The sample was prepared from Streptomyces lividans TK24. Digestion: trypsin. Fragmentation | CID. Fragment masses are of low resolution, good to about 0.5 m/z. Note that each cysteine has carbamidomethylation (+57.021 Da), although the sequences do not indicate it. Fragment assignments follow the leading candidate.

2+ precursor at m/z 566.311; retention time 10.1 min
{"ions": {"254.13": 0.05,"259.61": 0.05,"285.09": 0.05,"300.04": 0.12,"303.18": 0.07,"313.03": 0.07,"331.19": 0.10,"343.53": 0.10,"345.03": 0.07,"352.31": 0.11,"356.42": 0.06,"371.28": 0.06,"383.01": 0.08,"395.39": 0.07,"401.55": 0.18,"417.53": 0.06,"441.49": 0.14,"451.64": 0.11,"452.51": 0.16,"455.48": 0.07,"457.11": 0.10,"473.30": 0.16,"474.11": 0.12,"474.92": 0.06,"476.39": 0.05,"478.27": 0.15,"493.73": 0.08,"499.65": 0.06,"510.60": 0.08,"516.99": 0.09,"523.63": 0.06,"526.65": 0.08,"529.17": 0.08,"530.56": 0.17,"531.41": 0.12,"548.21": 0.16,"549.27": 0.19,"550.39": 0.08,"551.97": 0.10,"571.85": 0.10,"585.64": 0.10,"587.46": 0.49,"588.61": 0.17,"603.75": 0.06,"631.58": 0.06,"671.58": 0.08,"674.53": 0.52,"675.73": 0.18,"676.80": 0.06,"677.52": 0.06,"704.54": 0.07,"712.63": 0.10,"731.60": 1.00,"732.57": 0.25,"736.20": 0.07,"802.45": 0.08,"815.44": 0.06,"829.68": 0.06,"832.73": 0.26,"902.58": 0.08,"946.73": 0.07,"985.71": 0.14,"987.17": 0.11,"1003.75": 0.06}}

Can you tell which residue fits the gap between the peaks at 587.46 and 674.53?
The gap amounts to 87.07; the matching residue is serine (S) at residue mass 87.03.

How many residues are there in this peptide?
Number of residues: 12.

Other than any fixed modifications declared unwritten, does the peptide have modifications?
No.

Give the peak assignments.
| m/z | ion |
|---|---|
| 303.18 | y2 +RK |
| 530.56 | y5 +GAV |
| 587.46 | y6 +G |
| 674.53 | y7 +S |
| 731.60 | y8 +G |
| 832.73 | y9 +T |
| 401.55 | b4 |
| 829.68 | b10 |
| 985.71 | b11 +R |
| 455.48 | y4-H2O |
| 712.63 | b9-H2O |
| 473.30 | y4 or y10++ |
| 588.61 | y6 iso1 |
| 732.57 | y8 iso1 |

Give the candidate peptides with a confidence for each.
ADLTGSGGAVRK
Conf.: 99%